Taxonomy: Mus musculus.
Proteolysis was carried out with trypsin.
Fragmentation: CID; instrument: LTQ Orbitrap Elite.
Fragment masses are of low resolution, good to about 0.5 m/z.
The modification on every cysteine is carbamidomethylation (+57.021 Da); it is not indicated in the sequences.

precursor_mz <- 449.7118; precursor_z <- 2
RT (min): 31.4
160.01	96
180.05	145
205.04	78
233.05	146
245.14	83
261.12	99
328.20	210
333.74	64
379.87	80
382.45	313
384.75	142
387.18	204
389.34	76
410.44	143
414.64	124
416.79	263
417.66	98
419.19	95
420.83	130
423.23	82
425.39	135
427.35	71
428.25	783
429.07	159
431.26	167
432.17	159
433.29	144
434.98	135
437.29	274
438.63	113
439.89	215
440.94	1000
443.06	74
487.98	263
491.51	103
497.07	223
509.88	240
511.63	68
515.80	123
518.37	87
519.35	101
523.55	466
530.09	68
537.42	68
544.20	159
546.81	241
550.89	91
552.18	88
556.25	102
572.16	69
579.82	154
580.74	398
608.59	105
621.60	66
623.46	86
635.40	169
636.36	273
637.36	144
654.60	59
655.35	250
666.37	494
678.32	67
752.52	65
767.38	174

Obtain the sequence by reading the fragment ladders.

The 2+ precursor ion, m/z 449.7118, has neutral mass 897.409 Da.

Start at 19.018 (water plus a proton) and follow the y series from the C-terminus:
y ion 519.35: +500.33 = a gap, left open
y ion 666.37: +147.02 = F
y ion 767.38: +101.01 = T
Step from the last y ion to MH+: 131.04 = M

Start at 1.007 (a proton) and follow the b series from the N-terminus:
b2 233.05: +232.04 = a mass that would fit M + T
b ion 655.35: +422.30 = a gap, left open
b ion 752.52: +97.17 = P
Spacing between the final b ion and MH+ minus water: 127.89 = K/Q

Across the two ladders, b 655.35 to the complement of y 519.35: 275.28 = a mass that would fit C(+57.02) + D, or F + K/Q, or K/Q + M(+15.99)

These singly charged ions give only part of the sequence: MTF(275.28 Da)P(K/Q).

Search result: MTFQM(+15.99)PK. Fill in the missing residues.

- QM(+15.99): calculated 275.094, observed 275.28
The peptide's calculated mass is 897.409 Da.

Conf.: secure, 98%
Annotation:
205.04 a(2)
233.05 b(2)
333.74 y(5)^2+
440.94 precursor-18^2+
519.35 y(4)
655.35 b(5)
666.37 y(5)
752.52 b(6)
767.38 y(6)